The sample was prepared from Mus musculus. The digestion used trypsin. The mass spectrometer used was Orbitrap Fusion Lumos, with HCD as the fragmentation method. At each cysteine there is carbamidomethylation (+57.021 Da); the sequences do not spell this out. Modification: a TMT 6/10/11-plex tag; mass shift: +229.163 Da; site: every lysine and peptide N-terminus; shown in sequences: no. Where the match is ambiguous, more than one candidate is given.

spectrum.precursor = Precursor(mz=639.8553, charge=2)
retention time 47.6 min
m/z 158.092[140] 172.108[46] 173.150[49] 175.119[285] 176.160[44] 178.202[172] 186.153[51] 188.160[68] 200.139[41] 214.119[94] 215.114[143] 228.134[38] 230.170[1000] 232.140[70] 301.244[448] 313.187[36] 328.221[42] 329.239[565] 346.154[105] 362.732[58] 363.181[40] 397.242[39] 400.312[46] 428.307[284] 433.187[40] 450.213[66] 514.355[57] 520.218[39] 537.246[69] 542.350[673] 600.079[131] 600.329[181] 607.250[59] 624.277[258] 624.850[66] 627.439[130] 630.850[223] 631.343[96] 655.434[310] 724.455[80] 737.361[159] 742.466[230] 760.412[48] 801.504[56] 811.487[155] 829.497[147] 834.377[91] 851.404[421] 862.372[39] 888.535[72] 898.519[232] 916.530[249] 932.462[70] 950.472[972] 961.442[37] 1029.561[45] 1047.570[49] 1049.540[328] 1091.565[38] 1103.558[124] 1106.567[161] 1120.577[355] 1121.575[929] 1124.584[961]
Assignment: VVNISSSMGR 99%
Elemental formula: C50[13C]4H96N15[15N]O17S
Protein: Retinol dehydrogenase 7 (Rdh7, O88451)
Residues: 158-167
Measured neutral mass: 1277.696 Da
Order not shown by the fragments: none
Labelled peaks: 158.09 [y1-NH3], 175.12 [y1], 200.14 [NI-CO internal], 214.12 [VN internal], 215.11 [y2-NH3], 228.13 [NI internal], 230.17 [intact tag], 232.14 [y2], 301.24 [a1], 329.24 [b1], 346.15 [y3-NH3], 363.18 [y3], 400.31 [a2], 428.31 [b2], 433.19 [y4-NH3], 450.21 [y4], 514.36 [a3], 520.22 [y5-NH3], 537.25 [y5], 542.35 [b3], 607.25 [y6-NH3], 624.28 [y6], 627.44 [a4], 630.85 [prec-H2O++], 631.34 [prec-NH3++], 655.43 [b4], 724.46 [b5-H2O], 737.36 [y7], 742.47 [b5], 801.50 [a6], 811.49 [b6-H2O], 829.50 [b6], 834.38 [y8-NH3], 851.40 [y8], 888.54 [a7], 898.52 [b7-H2O], 916.53 [b7], 932.46 [y9-H2O], 950.47 [y9], 1029.56 [b8-H2O], 1047.57 [b8]